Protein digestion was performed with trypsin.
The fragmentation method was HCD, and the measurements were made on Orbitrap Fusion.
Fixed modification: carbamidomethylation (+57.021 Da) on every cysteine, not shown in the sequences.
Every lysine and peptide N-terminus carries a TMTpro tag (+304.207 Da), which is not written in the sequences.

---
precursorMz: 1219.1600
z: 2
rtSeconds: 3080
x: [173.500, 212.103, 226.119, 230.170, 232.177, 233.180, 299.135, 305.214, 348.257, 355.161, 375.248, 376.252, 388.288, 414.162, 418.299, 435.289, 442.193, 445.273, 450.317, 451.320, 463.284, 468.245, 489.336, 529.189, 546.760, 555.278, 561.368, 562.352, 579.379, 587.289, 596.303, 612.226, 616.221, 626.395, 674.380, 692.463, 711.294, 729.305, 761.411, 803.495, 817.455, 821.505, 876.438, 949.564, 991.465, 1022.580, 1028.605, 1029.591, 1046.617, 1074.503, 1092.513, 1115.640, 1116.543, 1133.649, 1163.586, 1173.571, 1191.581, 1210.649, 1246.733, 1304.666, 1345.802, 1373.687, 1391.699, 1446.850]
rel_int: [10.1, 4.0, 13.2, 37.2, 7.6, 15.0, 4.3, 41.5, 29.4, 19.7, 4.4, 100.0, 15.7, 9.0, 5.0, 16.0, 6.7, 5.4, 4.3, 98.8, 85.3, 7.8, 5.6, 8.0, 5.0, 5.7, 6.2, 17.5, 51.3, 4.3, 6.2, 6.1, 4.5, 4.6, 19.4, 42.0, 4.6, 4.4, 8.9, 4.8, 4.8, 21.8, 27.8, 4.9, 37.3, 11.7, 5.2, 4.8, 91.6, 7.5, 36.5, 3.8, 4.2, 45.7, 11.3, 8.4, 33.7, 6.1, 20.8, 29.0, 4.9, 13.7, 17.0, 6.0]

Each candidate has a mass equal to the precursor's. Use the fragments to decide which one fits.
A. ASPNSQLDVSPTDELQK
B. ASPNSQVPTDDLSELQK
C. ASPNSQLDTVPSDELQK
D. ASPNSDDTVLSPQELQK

D (ASPNSDDTVLSPQELQK). Totals of matched b and y ions: 8 for A, 8 for B, 8 for C and 20 for D.

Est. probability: 0.99
Peak assignments: [(376.25, "b1+"), (451.32, "y1+"), (1046.62, "y6+"), (463.28, "b2+"), (579.38, "y2+"), (1133.65, "y7+"), (692.46, "y3+"), (305.21, "intact tag"), (991.47, "b7+"), (1092.51, "b8+"), (1191.58, "b9+"), (348.26, "a1+"), (1304.67, "b10+"), (876.44, "b6+"), (821.51, "y4+"), (1246.73, "y8+"), (355.16, "internal-PQE"), (674.38, "b4+"), (562.35, "y2-NH3+"), (1391.70, "b11+"), (435.29, "a2+"), (1373.69, "b11-H2O+"), (226.12, "internal-PQ"), (1163.59, "a9+"), (414.16, "internal-PNSD"), (761.41, "b5+"), (1173.57, "b9-H2O+"), (529.19, "internal-PNSDD"), (468.25, "internal-PQEL"), (1074.50, "b8-H2O+"), (442.19, "internal-SPQE"), (561.37, "y2-H2O+"), (596.30, "internal-PQELQ"), (1210.65, "parent-NH3++"), (1446.85, "y10+"), (445.27, "b2-H2O+"), (1028.61, "y6-H2O+"), (1345.80, "y9+"), (949.56, "y5+"), (803.50, "y4-H2O+"), (1029.59, "y6-NH3+"), (299.14, "internal-SPN"), (212.10, "internal-PN"), (1115.64, "y7-H2O+")]